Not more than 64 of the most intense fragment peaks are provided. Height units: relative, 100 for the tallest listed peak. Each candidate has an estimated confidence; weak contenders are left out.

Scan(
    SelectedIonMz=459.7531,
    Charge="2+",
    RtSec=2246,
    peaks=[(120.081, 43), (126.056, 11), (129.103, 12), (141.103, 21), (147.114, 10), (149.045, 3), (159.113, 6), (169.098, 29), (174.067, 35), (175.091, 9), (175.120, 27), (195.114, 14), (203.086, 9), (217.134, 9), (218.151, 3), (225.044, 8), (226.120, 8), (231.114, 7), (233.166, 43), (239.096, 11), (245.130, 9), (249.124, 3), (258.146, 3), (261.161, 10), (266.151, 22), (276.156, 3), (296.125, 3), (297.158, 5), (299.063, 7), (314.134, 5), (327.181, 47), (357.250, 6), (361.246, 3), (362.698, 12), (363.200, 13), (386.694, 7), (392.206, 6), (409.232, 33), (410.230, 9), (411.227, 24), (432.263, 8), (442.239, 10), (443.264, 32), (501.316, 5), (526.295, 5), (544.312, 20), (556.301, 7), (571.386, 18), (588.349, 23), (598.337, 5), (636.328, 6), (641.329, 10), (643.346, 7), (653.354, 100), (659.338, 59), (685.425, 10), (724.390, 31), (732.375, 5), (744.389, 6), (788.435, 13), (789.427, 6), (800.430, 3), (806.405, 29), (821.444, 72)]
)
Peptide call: PPAPFPHR, 99%
Precursor mass error: +4.9 ppm
From protein: Myosin light chain kinase 2, skeletal/cardiac muscle (MYLK2, Q9H1R3)
Location: 263-270
Protein's organism: Homo sapiens
Precursor neutral mass: 917.492 Da
What each peak is:
  175.120 y1
  409.232 y3
  556.301 y4
  653.354 y5
  327.181 y5^2
  724.390 y6
  362.698 y6^2
  821.444 y7
  411.227 y7^2
  195.114 b2
  266.151 b3
  363.200 b4
  744.389 b7
  392.206 y3-NH3
  636.328 y5-NH3
  141.103 internal PA-CO
  169.098 internal PA
  217.134 internal PF-CO
  245.130 internal PF
  120.081 F immonium

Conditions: The sample derives from Homo sapiens. Fragmentation: HCD.